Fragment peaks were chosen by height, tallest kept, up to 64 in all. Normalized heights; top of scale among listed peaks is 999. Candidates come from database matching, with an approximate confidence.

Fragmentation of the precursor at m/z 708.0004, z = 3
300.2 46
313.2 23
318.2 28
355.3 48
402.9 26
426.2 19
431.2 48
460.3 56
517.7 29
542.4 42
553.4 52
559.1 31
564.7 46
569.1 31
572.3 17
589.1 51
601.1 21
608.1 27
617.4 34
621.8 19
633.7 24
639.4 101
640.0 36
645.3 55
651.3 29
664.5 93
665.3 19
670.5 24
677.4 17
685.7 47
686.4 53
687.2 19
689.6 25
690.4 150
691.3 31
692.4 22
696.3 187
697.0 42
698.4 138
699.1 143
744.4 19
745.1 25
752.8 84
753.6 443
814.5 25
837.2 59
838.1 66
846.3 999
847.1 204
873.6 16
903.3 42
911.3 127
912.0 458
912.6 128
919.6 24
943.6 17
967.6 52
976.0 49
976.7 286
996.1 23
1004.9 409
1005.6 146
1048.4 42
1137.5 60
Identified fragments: 300.2 -> b_3, 431.2 -> b_4, 542.4 -> y_4, 553.4 -> y_9^2, 617.4 -> b_5, 639.4 -> y_11^2, 664.5 -> y_17-H2O^3, 696.3 -> y_12^2, 753.6 -> y_13^2, 846.3 -> y_14^2, 912.0 -> y_15^2, 919.6 -> y_7, 976.7 -> y_16^2 or b_17-H2O^2, 1004.9 -> y_17^2
ID: LGEMWNNTAADDK[Label:13C(6)]QPYEK[Label:13C(6)], probability 99%
Calculated monoisotopic mass: 2120.9876 Da
Error: -3.9 ppm
Intensity explained: 56%
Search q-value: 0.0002
Protein match: High mobility group protein B1 (Hmgb1, P63158)
Protein positions: 129-146
Precursor neutral mass: 2120.979 Da

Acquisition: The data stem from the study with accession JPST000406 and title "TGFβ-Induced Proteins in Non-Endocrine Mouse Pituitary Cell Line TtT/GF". The sample was taken from Mus musculus. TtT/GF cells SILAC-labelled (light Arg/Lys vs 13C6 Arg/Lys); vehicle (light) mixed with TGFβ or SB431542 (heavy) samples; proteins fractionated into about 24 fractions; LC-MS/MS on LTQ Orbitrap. Sample conditions: strain: TtT/GF; material: cultured cells; silac mix: vehicle (light) and TGFβ (heavy); fraction: fraction 3. For digestion, trypsin was used. The instrument was LTQ Orbitrap. MS2 resolution: low (0.5 m/z tolerance).